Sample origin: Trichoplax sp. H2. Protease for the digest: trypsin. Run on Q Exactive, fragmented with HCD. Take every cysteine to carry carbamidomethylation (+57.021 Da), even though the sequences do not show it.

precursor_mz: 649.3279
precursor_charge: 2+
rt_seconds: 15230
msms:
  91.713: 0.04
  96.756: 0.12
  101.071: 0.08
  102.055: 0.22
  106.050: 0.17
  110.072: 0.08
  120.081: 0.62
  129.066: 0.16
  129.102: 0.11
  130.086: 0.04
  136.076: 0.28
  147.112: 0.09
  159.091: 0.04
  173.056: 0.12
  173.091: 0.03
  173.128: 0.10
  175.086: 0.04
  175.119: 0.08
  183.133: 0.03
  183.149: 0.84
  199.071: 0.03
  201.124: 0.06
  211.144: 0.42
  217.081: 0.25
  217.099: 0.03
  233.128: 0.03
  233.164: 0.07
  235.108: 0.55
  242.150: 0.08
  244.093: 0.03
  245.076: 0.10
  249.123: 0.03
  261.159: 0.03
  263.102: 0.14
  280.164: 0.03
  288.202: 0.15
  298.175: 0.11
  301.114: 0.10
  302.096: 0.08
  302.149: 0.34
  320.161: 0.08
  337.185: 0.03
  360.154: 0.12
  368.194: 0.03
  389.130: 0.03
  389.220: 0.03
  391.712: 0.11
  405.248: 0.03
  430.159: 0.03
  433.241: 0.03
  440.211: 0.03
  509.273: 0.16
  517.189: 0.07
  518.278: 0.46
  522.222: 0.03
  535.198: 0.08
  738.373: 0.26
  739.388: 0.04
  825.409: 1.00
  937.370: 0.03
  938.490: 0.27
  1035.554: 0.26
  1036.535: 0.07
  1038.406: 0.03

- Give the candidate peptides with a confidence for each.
  DFPLSGYTELR
Match probability: 98%
Lower-ranked matches: none

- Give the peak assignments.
  102.055 → immonium E
120.081 → immonium F
136.076 → immonium Y
173.128 → internal LS-CO
175.119 → y1
183.149 → internal PL-CO
201.124 → internal LS
211.144 → internal PL
235.108 → a2
263.102 → b2
280.164 → internal PLS-H2O
288.202 → y2
298.175 → internal PLS
360.154 → b3
509.273 → y9-H2O^2
518.278 → y9^2
738.373 → y6
825.409 → y7
938.490 → y8
1035.554 → y9

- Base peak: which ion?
  mz=825.409; ion=y7; description=the last 7 residues (SGYTELR), charge 1+

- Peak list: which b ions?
  b2 and b3.

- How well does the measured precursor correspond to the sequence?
  The expected m/z is 649.3248, making the error +4.8 ppm.

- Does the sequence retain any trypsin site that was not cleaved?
  No, none.